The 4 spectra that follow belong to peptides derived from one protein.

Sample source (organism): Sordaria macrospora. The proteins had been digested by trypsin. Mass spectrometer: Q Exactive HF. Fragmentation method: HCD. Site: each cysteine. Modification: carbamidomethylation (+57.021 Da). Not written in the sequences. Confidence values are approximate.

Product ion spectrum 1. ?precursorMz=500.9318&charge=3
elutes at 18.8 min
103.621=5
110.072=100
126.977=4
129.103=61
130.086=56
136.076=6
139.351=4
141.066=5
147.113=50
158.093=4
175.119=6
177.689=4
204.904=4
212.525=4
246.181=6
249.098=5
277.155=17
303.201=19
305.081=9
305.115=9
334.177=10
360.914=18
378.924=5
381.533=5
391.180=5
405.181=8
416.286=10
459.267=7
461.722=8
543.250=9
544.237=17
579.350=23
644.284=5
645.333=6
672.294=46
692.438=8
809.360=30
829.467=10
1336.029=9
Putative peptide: EREEQHLYIGVK [almost certain]
Fragment ions: [(110.07, "imm H"), (129.10, "y1-H2O+"), (130.09, "y1-NH3+"), (147.11, "y1+"), (672.29, "b5+"), (809.36, "b6+"), (579.35, "y5+"), (303.20, "y3+"), (277.16, "internal-LY"), (544.24, "b4+"), (334.18, "internal-YIG"), (416.29, "y4+"), (543.25, "b8++"), (692.44, "y6+"), (405.18, "b6++"), (461.72, "b7++"), (136.08, "imm Y"), (246.18, "y2+")]

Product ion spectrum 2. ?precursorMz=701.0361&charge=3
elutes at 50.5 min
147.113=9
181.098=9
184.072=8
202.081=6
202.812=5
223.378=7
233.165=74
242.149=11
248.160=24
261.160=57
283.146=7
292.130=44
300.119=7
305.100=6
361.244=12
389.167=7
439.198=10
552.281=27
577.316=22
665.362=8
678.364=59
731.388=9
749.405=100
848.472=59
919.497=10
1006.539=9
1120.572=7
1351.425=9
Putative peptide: LFYQLQTSNSAVATSELTK [almost certain]
Fragment ions: [(749.41, "y7+"), (233.17, "a2+"), (678.36, "y6+"), (848.47, "y8+"), (261.16, "b2+"), (292.13, "internal-YQ"), (552.28, "b4+"), (248.16, "y2+"), (577.32, "y5+"), (361.24, "y3+"), (242.15, "internal-QL"), (439.20, "internal-FYQ"), (919.50, "y9+"), (731.39, "y7-H2O+"), (147.11, "y1+"), (1006.54, "y10+"), (665.36, "b5+"), (184.07, "internal-SN-H2O"), (1120.57, "y11+"), (389.17, "internal-ATSE"), (202.08, "internal-SN")]

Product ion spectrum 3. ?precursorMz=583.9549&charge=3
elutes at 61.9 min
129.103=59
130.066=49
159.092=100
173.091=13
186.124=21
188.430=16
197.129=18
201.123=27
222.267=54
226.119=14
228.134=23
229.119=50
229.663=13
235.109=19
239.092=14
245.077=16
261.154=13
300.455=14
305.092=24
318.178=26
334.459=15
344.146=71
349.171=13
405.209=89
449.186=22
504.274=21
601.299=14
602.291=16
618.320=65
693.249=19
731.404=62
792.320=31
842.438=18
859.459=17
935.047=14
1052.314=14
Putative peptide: VEDFWDVQLNVSGNK [almost certain]
Fragment ions: [(159.09, "imm W"), (405.21, "y4+"), (344.15, "b3+"), (618.32, "y6+"), (731.40, "y7+"), (129.10, "y1-H2O+"), (229.12, "b2+"), (792.32, "b6+"), (201.12, "a2+"), (318.18, "y3+"), (228.13, "internal-VQ"), (504.27, "y5+"), (842.44, "y8-NH3+"), (859.46, "y8+"), (245.08, "internal-ED"), (601.30, "y6-NH3+"), (261.15, "y2+")]

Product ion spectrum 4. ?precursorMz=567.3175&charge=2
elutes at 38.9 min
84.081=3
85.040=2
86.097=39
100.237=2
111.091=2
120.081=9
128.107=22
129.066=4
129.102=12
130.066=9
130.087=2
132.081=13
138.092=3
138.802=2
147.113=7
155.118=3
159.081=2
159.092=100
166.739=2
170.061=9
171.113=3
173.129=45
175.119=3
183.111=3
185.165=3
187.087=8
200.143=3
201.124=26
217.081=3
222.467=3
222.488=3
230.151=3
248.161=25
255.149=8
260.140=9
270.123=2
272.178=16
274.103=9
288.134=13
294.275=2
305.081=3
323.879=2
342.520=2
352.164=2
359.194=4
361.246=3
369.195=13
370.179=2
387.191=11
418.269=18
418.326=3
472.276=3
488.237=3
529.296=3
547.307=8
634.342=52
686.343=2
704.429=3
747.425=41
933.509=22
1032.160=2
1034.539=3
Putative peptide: VTWLSEGITK [almost certain]
Fragment ions: [(159.09, "imm W"), (634.34, "y6+"), (173.13, "a2+"), (747.43, "y7+"), (86.10, "imm L/I"), (201.12, "b2+"), (248.16, "y2+"), (933.51, "y8+"), (418.27, "y4+"), (288.13, "internal-TW"), (369.20, "b3-H2O+"), (129.10, "y1-H2O+"), (387.19, "internal-LSEG"), (274.10, "internal-SEG"), (260.14, "internal-TW-CO"), (547.31, "y5+"), (147.11, "y1+"), (84.08, "imm K-NH3"), (1034.54, "y9+"), (183.11, "b2-H2O+"), (171.11, "internal-GI"), (217.08, "internal-SE"), (361.25, "y3+"), (230.15, "y2-H2O+"), (529.30, "y5-H2O+"), (270.12, "internal-TW-H2O"), (130.09, "y1-NH3+")]

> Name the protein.
ubiquitinyl hydrolase 1 (SMACR_02643, A0A8S9A397).

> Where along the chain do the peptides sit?
LFYQLQTSNSAVATSELTK (278-296), VEDFWDVQLNVSGNK (359-373), EREEQHLYIGVK (586-597), VTWLSEGITK (967-976).

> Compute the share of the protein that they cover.
5%, that is 56 of 1162 residues.